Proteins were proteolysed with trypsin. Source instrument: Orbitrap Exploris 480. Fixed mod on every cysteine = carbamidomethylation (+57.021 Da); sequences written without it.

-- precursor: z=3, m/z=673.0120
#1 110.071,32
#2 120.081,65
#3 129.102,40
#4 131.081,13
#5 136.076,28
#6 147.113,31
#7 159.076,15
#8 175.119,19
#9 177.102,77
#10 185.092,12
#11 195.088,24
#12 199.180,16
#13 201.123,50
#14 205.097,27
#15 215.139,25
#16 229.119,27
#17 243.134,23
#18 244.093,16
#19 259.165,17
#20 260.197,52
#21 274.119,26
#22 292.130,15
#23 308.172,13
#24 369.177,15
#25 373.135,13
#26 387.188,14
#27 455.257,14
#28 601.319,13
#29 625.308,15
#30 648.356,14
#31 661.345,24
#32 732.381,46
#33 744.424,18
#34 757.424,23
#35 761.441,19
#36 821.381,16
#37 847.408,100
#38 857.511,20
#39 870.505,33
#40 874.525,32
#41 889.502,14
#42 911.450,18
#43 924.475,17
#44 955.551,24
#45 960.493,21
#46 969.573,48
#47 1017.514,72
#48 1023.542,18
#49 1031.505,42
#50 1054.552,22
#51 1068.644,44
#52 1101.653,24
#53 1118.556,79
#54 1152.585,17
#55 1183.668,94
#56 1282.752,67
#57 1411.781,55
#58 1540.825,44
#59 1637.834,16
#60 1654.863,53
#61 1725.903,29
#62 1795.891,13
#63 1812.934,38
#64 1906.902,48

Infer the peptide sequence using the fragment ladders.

The uncharged mass of the precursor at m/z 673.0120 (3+) is 2016.014 Da.

y series, reading in from the C-terminus, initial value water plus a proton (19.018):
y1 147.113: +128.095 = K
y2 260.197: +113.084 = L/I
y 601.319: +341.122 = an open gap
y 757.424: +156.105 = R
y 870.505: +113.081 = L/I
y 969.573: +99.068 = V
y 1068.644: +99.071 = V
y 1183.668: +115.024 = D
y 1411.781: +228.113 = tentatively D + L/I, or E + V, or M + P, order unknown
y 1540.825: +129.044 = E
y 1654.863: +114.038 = N
y 1725.903: +71.040 = A
y 1812.934: +87.031 = S
MH+ minus the last y ion: 204.09 = tentatively F + G, order unknown

b series read N-terminus first; origin at a proton (1.007):
b2 205.097: +204.090 = tentatively F + G, order unknown
b3 292.130: +87.033 = S

The steps fix <gap 204.090>SANE<gap 228.113>DVVLR<gap 341.122>LK, where a mass stands for residues that they leave open. Any L could be I.

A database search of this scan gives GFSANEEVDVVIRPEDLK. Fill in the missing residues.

204.090 Da is GF, whose residues add up to 204.090.
228.113 Da is EV, whose residues add up to 228.111.
341.122 Da is PED, whose residues add up to 341.122.
Calculated mass 2016.016 Da; observed 2016.014 Da.

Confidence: 0.99
Fragment ions: 120.081 is imm(F), 129.102 is y1-H2O+, 131.081 is internal SA-CO, 147.113 is y1+, 159.076 is internal SA, 177.102 is a2+, 205.097 is b2+, 244.093 is internal NE, 260.197 is y2+, 274.119 is b3-H2O+, 292.130 is b3+, 373.135 is internal NEE, 601.319 is y5+, 757.424 is y6+, 870.505 is y7+, 969.573 is y8+, 1068.644 is y9+, 1183.668 is y10+, 1411.781 is y12+, 1540.825 is y13+, 1637.834 is y14-NH3+, 1654.863 is y14+, 1725.903 is y15+, 1812.934 is y16+
Further peaks fit a co-eluting peptide: DLTGLDACVNLR (2+, m/z 673.84): 175.119 is y1+, 229.119 is b2+, 387.188 is b4+, 661.345 is y5+, 732.381 is y6+, 847.408 is y7+, 960.493 is y8+, 1017.514 is y9+, 1118.556 is y10+